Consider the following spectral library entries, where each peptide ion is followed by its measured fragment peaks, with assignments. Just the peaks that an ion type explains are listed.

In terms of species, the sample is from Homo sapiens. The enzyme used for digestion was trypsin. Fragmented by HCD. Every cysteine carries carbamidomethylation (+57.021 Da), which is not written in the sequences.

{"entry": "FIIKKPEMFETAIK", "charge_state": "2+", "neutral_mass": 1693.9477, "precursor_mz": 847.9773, "ions": [[120.080, 223, "immonium F"], [129.102, 882, "y(1)-H2O"], [130.086, 44, "y(1)-NH3"], [147.112, 126, "y(1)"], [233.164, 445, "a(2)"], [242.185, 435, "y(2)-H2O"], [257.196, 282, "internal KK"], [260.196, 108, "y(2)"], [261.158, 703, "b(2)"], [331.234, 33, "y(3)"], [370.279, 70, "internal IKK"], [374.241, 153, "b(3)"], [432.281, 106, "y(4)"], [561.323, 30, "y(5)"], [597.312, 83, "y(10)^2"], [630.431, 201, "b(5)"], [634.251, 22, "internal PEMFE"], [661.366, 93, "y(11)^2"], [709.390, 28, "b(12)-H2O^2"], [717.903, 102, "y(12)^2"], [718.398, 155, "b(12)^2"], [774.931, 31, "b(13)^2"], [838.969, 45, "p-H2O^2"], [839.454, 45, "p-NH3^2"], [1047.515, 41, "y(9)-H2O"], [1065.523, 999, "y(9)"], [1175.605, 136, "y(10)-H2O"], [1193.613, 371, "y(10)"], [1321.710, 192, "y(11)"], [1435.772, 116, "b(12)"]]}
How sure: near certain

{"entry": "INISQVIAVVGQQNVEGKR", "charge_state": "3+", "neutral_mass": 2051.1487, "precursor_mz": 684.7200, "ions": [[175.118, 81, "y(1)"], [183.113, 142, "internal IS-H2O"], [185.128, 31, "internal IA"], [200.139, 209, "a(2)"], [201.123, 31, "internal IS"], [211.108, 147, "b(2)-NH3"], [216.098, 170, "internal SQ"], [228.134, 999, "b(2)"], [284.196, 97, "internal VIA"], [315.166, 253, "internal NIS"], [341.216, 98, "b(3)"], [360.235, 115, "y(3)"], [383.267, 62, "internal VIAV"], [400.253, 32, "a(4)"], [411.222, 88, "b(4)-NH3"], [428.250, 170, "b(4)"], [489.277, 88, "y(4)"], [508.265, 108, "y(9)^2"], [557.800, 122, "y(10)^2"], [588.340, 35, "y(5)"], [607.332, 72, "y(11)^2"], [642.854, 223, "y(12)^2"], [699.397, 316, "y(13)^2"], [702.383, 98, "y(6)"], [748.929, 256, "y(14)^2"], [804.440, 72, "y(15)-NH3^2"], [812.955, 177, "y(15)^2"], [830.453, 174, "y(7)"], [847.464, 36, "y(16)-H2O^2"], [847.963, 55, "y(16)-NH3^2"], [848.463, 70, "y(16)-NH3^2 iso1"], [856.477, 607, "y(16)^2"], [913.018, 355, "y(17)^2"], [958.508, 86, "y(8)"], [970.039, 191, "y(18)^2"], [998.508, 30, "y(9)-NH3"], [1015.528, 675, "y(9)"], [1114.598, 443, "y(10)"], [1213.664, 165, "y(11)"], [1284.701, 334, "y(12)"], [1397.800, 124, "y(13)"]]}
How sure: very likely

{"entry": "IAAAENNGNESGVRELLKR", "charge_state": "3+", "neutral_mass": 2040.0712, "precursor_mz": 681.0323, "ions": [[115.087, 41, "internal AA-CO"], [143.082, 126, "internal AA"], [157.134, 369, "a(2)"], [175.119, 384, "y(1)"], [185.129, 568, "b(2)"], [201.087, 26, "internal AE"], [214.119, 42, "internal AAA"], [256.165, 341, "b(3)"], [343.162, 41, "internal AAAE"], [407.768, 42, "y(6)^2"], [416.297, 27, "y(3)"], [485.809, 46, "y(8)^2"], [529.324, 213, "y(9)^2"], [584.846, 32, "y(10)-H2O^2"], [593.846, 43, "y(10)^2"], [650.872, 63, "y(11)^2"], [679.382, 410, "y(12)^2"], [727.895, 65, "y(13)-NH3^2"], [736.404, 335, "y(13)^2"], [784.913, 182, "y(14)-NH3^2"], [793.423, 659, "y(14)^2"], [848.937, 116, "y(15)-H2O^2"], [849.435, 222, "y(15)-NH3^2"], [857.946, 341, "y(15)^2"], [884.952, 118, "y(16)-NH3^2"], [893.469, 494, "y(16)^2"], [920.471, 208, "y(17)-NH3^2"], [928.985, 999, "y(17)^2"], [955.990, 110, "y(18)-NH3^2"], [964.498, 435, "y(18)^2"]]}
How sure: near certain

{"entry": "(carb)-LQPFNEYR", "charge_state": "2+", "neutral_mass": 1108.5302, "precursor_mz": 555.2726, "ions": [[101.071, 391, "immonium Q"], [102.055, 12, "immonium E"], [112.087, 17, "immonium R-NH3"], [120.081, 159, "immonium F"], [129.102, 331, "a(1)"], [136.076, 63, "immonium Y"], [157.097, 180, "b(1)"], [158.092, 54, "y(1)-NH3"], [175.119, 212, "y(1)"], [217.133, 135, "internal PF-CO"], [244.092, 35, "internal NE"], [245.128, 67, "internal PF"], [257.161, 44, "a(2)"], [262.118, 33, "internal FN"], [268.130, 26, "b(2)-NH3"], [285.156, 25, "b(2)"], [321.156, 52, "y(2)-NH3"], [338.182, 227, "y(2)"], [359.171, 79, "internal PFN"], [391.161, 28, "internal FNE"], [407.154, 17, "internal NEY"], [449.215, 20, "y(3)-H2O"], [467.225, 44, "y(3)"], [488.215, 68, "internal PFNE"], [564.241, 49, "y(4)-NH3"], [581.268, 171, "y(4)"], [651.276, 14, "internal PFNEY"], [711.311, 30, "y(5)-NH3"], [728.336, 241, "y(5)"], [807.377, 18, "y(6)-H2O"], [808.363, 66, "y(6)-NH3"], [825.389, 999, "y(6)"], [936.421, 41, "y(7)-NH3"], [953.443, 19, "y(7)"]]}
How sure: near certain

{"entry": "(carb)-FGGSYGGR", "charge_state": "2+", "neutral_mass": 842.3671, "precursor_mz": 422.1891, "ions": [[112.087, 28, "immonium R-NH3"], [120.081, 999, "immonium F"], [136.076, 250, "immonium Y"], [158.092, 40, "y(1)-NH3"], [163.087, 395, "a(1)"], [175.119, 99, "y(1)"], [191.081, 113, "b(1)"], [248.103, 32, "b(2)"], [289.161, 137, "y(3)"], [289.638, 54, "y(6)-H2O^2"], [298.644, 57, "y(6)^2"], [327.151, 58, "y(7)^2"], [452.225, 111, "y(4)"], [539.256, 65, "y(5)"], [596.279, 174, "y(6)"], [635.288, 39, "y(7)-H2O"], [653.300, 664, "y(7)"]]}
How sure: near certain